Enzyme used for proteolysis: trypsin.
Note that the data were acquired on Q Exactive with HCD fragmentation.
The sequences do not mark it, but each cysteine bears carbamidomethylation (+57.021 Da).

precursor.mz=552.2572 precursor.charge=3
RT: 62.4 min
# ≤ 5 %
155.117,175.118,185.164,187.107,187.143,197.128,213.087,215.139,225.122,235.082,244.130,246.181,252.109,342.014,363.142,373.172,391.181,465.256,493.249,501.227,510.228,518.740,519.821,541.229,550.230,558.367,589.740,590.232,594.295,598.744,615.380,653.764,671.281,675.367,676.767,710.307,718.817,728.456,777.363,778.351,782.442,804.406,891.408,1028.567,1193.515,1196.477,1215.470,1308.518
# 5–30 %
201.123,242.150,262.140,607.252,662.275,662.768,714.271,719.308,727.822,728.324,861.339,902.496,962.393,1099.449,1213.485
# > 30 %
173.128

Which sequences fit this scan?
TVIQNHTFYCEDK
Est. probability: 0.99

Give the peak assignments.
y2 +DK = 262.14, y3 +E = 391.18, y5 +YC = 714.27, y6 +F = 861.34, y7 +T = 962.39, y8 +H = 1099.45, y8^2 = 550.23, y9 +N = 1213.49, y9^2 = 607.25, y10^2 +Q = 671.28, y11^2 +I = 727.82, y12^2 +V = 777.36, b2 +TV = 201.12, y2-18 = 244.13, y3-18 = 373.17, y8-18^2 = 541.23, y9-17 = 1196.48, y9-17^2 = 598.74, y10-18^2 = 662.28, y10-17^2 = 662.77, y11-18^2 = 718.82, y11-17^2 = 719.31, a2 = 173.13, internal IQ = 242.15, internal NH = 252.11, internal IQNH = 493.25, y11^2 M+1 = 728.32

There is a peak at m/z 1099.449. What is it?
The annotation at m/z 1099.449 is y8, which stands for the last 8 residues (HTFYCEDK), charge 1+.

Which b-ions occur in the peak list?
b2.

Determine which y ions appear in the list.
y2, y3, y5, y6, y7, y8, y9, y10, y11 and y12.